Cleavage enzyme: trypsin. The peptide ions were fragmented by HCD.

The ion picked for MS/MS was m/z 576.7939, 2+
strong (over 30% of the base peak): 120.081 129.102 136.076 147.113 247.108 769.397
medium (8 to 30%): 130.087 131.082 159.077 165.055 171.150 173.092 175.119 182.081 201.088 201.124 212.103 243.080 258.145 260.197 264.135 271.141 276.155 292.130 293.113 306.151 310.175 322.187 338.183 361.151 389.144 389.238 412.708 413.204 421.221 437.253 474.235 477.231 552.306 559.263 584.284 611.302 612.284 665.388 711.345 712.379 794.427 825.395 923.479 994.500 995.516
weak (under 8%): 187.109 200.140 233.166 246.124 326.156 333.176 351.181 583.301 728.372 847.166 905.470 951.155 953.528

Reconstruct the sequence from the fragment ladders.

With a charge of 2+, the precursor at m/z 576.7939 amounts to 1151.573 Da as a neutral molecule.

y ladder, starting at 19.018 for water plus a proton, read from the C-terminus:
y1 147.113: +128.095 = K
y2 276.155: +129.042 = E
y3 389.238: +113.083 = L/I
y4 552.306: +163.068 = Y
y5 665.388: +113.082 = L/I
y6 794.427: +129.039 = E
y7 923.479: +129.052 = E
y8 994.500: +71.021 = A
Step from the last y ion to MH+: 158.08 = a mass that would fit A + S, or G + T

Putting the steps together: {158.08}AEELYLEK. This is not a full sequence. Any L could be I.

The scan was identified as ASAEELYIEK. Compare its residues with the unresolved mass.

Gap 158.08 -> AS (158.069)
Total: 1151.571 Da calculated, 1151.573 Da from the precursor.

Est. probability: 0.99
Interpreted peaks: 147.113 -> y1 +K; 276.155 -> y2 +E; 389.238 -> y3 +I; 552.306 -> y4 +Y; 665.388 -> y5 +L; 794.427 -> y6 +E; 923.479 -> y7 +E; 994.500 -> y8 +A; 159.077 -> b2 +AS; 129.102 -> y1-H2O; 130.087 -> y1-NH3; 258.145 -> y2-H2O; 905.470 -> y7-H2O; 212.103 -> b3-H2O; 131.082 -> a2; 136.076 -> immonium Y